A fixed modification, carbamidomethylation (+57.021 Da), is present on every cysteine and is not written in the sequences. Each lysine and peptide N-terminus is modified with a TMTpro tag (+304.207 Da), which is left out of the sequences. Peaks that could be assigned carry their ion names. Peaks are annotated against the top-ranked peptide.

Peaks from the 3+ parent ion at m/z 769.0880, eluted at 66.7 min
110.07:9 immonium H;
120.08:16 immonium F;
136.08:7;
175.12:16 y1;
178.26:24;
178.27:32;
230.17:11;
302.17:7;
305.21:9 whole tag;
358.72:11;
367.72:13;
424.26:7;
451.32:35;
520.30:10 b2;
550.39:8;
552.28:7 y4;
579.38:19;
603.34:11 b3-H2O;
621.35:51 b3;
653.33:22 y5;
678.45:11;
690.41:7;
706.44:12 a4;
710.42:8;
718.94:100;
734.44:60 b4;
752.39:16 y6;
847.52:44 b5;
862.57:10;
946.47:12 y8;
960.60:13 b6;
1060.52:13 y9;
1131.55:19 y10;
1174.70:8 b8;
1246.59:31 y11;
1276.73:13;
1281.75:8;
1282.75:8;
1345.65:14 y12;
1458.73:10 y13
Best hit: TNTIILVDANGHVTFTER [99%]
Modified residues: only the fixed ones
Formula: C95[13C]7H166N26[15N]2O32
Theoretical neutral mass: 2304.2398 Da
Mass error: +1.0 ppm
Intensity explained: 54%
Cleavages seen: 13 of 17
Measured neutral mass: 2304.242 Da
Order not shown by the fragments: T1-N2, G11-H12, F15-E17

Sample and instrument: The sample was obtained from Mus musculus. Experimental condition: material: heart. Proteins were digested with trypsin. Instrument: Orbitrap Fusion Lumos; fragmentation: HCD.